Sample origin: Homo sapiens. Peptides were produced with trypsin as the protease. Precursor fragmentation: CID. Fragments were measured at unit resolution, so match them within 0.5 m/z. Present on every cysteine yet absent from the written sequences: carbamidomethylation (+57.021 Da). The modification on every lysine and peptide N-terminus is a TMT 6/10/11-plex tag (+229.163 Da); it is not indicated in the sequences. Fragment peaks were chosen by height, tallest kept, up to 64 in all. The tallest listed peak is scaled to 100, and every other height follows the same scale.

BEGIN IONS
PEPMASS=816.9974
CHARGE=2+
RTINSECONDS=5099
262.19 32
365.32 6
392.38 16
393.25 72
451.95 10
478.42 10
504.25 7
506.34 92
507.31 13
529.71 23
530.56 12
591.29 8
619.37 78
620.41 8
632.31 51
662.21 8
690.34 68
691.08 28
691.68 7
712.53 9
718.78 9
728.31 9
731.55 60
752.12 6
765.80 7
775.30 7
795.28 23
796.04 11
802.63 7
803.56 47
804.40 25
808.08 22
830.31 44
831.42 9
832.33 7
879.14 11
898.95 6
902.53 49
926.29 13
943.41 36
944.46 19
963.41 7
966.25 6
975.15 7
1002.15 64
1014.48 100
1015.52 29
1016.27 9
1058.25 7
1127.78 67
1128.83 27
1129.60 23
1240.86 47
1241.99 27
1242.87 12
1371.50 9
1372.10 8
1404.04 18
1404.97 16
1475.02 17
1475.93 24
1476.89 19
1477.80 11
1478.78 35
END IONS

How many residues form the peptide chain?
Peptide length = 13 residues.

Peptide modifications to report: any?
Negative.

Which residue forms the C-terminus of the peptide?
Arginine, i.e. R.

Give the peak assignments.
262.19 = y2 +SR, 504.25 = y4 +LE, 632.31 = y6 +GA, 731.55 = y7 +V, 830.31 = y8 +V, 943.41 = y9 +L, 1014.48 = y10 +A, 1127.78 = y11 +I, 1240.86 = y12 +L, 393.25 = b1 +Y, 506.34 = b2 +L, 619.37 = b3 +I, 690.34 = b4 +A, 803.56 = b5 +L, 902.53 = b6 +V, 365.32 = a1, 478.42 = a2, 591.29 = a3, 808.08 = parent-H2O 2+, 507.31 = b2 isotope, 620.41 = b3 isotope, 804.40 = b5 isotope, 831.42 = y8 isotope, 944.46 = y9 isotope, 1015.52 = y10 isotope, 1128.83 = y11 isotope, 1241.99 = y12 isotope

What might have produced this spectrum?
YLIALVVGALESR
How sure: high, 99%

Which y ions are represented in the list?
y2, y4, y6, y7, y8, y9, y10, y11 and y12.